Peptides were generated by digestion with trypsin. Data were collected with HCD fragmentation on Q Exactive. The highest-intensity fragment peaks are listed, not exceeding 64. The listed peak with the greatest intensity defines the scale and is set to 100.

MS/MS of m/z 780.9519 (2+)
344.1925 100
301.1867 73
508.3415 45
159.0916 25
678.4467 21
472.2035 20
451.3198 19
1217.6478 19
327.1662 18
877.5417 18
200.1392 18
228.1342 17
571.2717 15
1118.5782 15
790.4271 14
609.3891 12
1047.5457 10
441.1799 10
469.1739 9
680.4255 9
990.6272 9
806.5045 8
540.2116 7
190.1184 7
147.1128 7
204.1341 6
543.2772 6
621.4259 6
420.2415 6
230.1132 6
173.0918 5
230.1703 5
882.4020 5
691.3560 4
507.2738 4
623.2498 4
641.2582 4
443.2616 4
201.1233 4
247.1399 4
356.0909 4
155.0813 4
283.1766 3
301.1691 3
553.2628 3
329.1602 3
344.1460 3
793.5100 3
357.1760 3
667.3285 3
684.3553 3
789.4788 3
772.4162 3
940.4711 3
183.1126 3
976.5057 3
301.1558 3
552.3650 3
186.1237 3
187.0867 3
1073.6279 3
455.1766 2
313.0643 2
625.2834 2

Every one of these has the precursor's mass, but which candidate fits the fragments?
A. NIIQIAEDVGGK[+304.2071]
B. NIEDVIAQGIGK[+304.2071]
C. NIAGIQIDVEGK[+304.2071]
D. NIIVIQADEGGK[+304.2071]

B, NIEDVIAQGIGK[+304.2071].

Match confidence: 99%
Fragment annotation: a2 (200.1392) | b2 (228.1342) | int(EDV) (344.1460) | b3 (357.1760) | y1 (451.3198) | b4-17 (455.1766) | b4 (472.2035) | y2 (508.3415) | a5 (543.2772) | b5-18 (553.2628) | b5 (571.2717) | y3 (621.4259) | b6-17 (667.3285) | y4 (678.4467) | b6 (684.3553) | y5-17 (789.4788) | y5 (806.5045) | y6 (877.5417) | b9 (940.4711) | y7 (990.6272)